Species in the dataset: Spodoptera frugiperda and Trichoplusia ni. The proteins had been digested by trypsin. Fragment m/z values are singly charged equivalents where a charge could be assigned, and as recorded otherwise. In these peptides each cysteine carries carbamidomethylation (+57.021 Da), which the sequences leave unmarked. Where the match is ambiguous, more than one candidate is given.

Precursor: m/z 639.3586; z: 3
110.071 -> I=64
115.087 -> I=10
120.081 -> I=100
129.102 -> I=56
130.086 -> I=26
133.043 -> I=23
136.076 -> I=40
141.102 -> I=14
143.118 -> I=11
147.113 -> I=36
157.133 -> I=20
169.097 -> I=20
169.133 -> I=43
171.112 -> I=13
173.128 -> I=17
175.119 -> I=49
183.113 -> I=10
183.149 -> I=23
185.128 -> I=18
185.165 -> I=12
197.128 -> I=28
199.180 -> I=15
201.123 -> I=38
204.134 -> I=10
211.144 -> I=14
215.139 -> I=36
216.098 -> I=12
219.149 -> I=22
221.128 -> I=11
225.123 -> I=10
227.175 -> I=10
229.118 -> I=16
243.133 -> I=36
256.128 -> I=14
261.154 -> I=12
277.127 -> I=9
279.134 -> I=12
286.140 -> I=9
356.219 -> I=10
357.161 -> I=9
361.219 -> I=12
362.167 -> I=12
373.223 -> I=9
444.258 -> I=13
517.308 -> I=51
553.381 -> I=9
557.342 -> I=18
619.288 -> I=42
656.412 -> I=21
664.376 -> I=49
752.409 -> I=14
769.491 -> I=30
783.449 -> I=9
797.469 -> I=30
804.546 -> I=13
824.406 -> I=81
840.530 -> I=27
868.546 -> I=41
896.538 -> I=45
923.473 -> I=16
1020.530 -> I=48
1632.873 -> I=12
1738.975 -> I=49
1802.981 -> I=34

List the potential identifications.
LGLLRPM(ox)VPVCFGVVSR
Reliability: 99%
Other candidates: -

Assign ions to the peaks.
120.081  immonium F
133.043  immonium C(cam)
143.118  a2
171.112  b2
175.119  y1
357.161  int PVC
361.219  y3
517.308  y5
553.381  b5
664.376  y6
797.469  b7
824.406  y7
868.546  a8
896.538  b8
923.473  y8
1020.530  y9
1632.873  y14
1738.975  y16-CH4SO
1802.981  y16

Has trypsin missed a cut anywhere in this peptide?
Zero missed sites.

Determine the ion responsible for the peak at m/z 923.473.
It is y8 at m/z 923.473: the last 8 residues (VCFGVVSR), charge 1+.